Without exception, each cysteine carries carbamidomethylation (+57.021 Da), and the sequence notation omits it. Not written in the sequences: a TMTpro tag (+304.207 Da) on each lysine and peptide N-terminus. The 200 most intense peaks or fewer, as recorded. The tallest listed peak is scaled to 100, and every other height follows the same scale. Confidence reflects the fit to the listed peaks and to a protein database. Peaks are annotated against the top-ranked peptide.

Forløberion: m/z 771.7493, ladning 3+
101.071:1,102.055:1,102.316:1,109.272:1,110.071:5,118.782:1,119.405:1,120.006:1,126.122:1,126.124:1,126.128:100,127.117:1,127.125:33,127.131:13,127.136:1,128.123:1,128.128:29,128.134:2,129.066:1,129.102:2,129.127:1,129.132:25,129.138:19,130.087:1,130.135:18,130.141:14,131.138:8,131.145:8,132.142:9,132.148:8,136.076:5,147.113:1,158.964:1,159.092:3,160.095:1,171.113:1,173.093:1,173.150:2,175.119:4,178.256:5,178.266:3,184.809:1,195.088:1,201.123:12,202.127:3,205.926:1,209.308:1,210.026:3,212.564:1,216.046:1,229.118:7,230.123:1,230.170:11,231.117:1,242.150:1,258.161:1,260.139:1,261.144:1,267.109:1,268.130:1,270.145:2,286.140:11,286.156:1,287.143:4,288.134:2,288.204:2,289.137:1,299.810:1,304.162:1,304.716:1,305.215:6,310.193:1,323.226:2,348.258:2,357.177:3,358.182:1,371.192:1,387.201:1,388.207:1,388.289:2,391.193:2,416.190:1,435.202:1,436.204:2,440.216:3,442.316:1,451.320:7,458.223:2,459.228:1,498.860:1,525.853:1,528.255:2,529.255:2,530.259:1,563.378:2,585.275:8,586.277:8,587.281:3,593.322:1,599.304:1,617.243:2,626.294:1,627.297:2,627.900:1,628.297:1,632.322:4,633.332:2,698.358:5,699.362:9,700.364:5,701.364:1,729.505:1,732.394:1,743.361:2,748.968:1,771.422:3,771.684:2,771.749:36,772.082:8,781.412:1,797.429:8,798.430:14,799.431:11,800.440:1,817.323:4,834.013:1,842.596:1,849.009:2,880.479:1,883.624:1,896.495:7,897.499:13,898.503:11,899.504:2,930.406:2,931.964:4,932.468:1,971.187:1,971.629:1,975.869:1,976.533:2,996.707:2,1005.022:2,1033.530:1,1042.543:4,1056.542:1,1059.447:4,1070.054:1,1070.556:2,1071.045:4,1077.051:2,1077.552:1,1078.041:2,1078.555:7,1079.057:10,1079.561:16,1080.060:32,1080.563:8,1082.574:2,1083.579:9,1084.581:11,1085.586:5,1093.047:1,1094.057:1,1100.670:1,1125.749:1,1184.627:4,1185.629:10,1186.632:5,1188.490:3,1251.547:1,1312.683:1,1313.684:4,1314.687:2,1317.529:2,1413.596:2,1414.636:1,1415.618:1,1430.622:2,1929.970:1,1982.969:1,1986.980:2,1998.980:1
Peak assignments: none made
ID: no peptide assigned

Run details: Source species: Mus musculus. Sample details: material: heart. Digestion of the proteins employed trypsin. Acquired on Orbitrap Fusion Lumos with HCD.